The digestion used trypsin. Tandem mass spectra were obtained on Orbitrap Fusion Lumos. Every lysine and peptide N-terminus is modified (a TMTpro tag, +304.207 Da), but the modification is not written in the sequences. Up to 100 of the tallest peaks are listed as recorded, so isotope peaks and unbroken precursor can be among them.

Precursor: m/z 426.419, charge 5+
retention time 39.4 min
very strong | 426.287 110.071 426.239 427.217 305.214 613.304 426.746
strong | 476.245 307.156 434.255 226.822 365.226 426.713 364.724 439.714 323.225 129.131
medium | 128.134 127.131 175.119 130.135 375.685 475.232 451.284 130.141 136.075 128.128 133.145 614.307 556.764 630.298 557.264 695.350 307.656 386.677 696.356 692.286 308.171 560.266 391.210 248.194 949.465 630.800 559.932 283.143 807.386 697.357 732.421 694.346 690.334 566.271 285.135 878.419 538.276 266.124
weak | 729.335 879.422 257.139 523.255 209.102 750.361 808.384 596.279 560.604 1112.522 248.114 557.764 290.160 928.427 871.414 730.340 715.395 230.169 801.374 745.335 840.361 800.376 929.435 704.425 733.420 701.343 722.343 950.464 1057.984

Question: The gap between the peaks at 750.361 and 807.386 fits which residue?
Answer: Between the peaks lies a gap of 57.025, matching glycine (G), for which the residue mass is 57.021.

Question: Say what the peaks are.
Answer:
175.12: y1 +R
476.25: y4 +ATE
613.30: y5 +H
307.16: y5++
750.36: y6 +H
375.69: y6++
807.39: y7 +G
878.42: y8 +A
439.71: y8++
949.47: y9 +A
475.23: y9++
1112.52: y10 +Y
556.76: y10++
630.30: y11++ +F
434.26: b1 +E
732.42: b4 +QGL
596.28: y5-NH3
715.40: b4-NH3
704.43: a4
209.10: int. HA
257.14: int. HF-CO
266.12: int. AGH
285.14: int. HF
308.17: int. GLH
110.07: imm. H
136.08: imm. Y
305.21: tag ion
127.13: tag reporter
128.13: tag reporter
128.13: tag reporter
129.13: tag reporter
130.14: tag reporter
130.14: tag reporter
133.15: tag reporter
307.66: y5++ iso1
557.26: y10++ iso1
557.76: y10++ iso2
614.31: y5 iso1
630.80: y11++ iso1
733.42: b4 iso1
808.38: y7 iso1
879.42: y8 iso1
950.46: y9 iso1

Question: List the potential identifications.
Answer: EQGLHFYAAGHHATER
Match confidence: 0.99

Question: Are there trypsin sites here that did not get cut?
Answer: The peptide contains none.

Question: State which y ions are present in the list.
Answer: y1, y4, y5, y6, y7, y8, y9, y10 and y11.

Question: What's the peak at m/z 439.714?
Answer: m/z 439.714 is assigned as y8++, that is, the last 8 residues (AGHHATER), charge 2+.